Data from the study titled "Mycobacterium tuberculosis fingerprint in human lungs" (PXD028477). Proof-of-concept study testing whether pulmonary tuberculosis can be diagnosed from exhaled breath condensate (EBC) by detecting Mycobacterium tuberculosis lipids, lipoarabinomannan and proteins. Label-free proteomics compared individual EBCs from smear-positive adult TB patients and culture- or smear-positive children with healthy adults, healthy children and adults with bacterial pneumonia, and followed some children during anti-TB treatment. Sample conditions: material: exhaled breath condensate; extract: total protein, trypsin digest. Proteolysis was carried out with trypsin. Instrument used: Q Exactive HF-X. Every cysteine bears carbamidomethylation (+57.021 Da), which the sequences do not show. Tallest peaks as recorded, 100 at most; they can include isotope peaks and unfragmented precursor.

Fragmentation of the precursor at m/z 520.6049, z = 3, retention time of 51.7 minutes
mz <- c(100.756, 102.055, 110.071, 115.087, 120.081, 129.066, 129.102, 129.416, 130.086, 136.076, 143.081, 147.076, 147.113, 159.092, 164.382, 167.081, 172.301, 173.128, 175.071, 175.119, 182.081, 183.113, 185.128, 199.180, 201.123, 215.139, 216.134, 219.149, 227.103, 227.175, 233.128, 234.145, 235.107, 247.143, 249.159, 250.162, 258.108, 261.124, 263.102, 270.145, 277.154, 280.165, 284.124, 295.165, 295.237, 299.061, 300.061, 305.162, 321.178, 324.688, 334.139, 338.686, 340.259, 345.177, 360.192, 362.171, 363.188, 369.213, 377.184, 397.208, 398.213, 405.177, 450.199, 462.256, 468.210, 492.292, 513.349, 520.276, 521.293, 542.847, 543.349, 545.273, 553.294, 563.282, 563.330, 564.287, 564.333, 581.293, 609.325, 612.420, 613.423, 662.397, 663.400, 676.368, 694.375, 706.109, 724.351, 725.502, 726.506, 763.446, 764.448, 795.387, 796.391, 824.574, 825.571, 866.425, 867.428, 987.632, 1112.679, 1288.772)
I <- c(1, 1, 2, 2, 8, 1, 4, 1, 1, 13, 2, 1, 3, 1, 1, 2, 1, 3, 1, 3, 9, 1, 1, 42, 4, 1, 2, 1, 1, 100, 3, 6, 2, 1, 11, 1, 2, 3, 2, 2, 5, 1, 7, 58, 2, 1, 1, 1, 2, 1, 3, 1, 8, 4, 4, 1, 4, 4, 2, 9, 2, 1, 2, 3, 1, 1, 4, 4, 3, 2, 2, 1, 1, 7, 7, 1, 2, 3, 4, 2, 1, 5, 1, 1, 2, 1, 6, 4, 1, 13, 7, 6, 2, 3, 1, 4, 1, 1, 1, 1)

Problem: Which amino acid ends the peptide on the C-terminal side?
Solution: Lysine, written K.

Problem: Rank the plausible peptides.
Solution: {"PADLPSLAADFVESK": "99%"}

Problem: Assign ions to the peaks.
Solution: Imm-E 102.06, Imm-F 120.08, y(1)-H2O 129.10, y(1)-NH3 130.09, y(1) 147.11, y(2)-H2O 216.13, y(2) 234.15, b(3) 284.12, y(5)²⁺ 305.16, y(3)-H2O 345.18, y(3) 363.19, a(4) 369.21, b(4) 397.21, b(4) 13C 398.21, y(4) 462.26, a(6) 553.29, b(6)-H2O 563.28, b(6)-H2O 13C 564.29, b(6) 581.29, y(5) 609.33, b(7)-H2O 676.37, b(7) 694.38, y(6) 724.35, y(7) 795.39, y(7) 13C 796.39, y(8) 866.43, y(8) 13C 867.43

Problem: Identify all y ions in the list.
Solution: y1, y2, y3, y4, y5, y6, y7 and y8.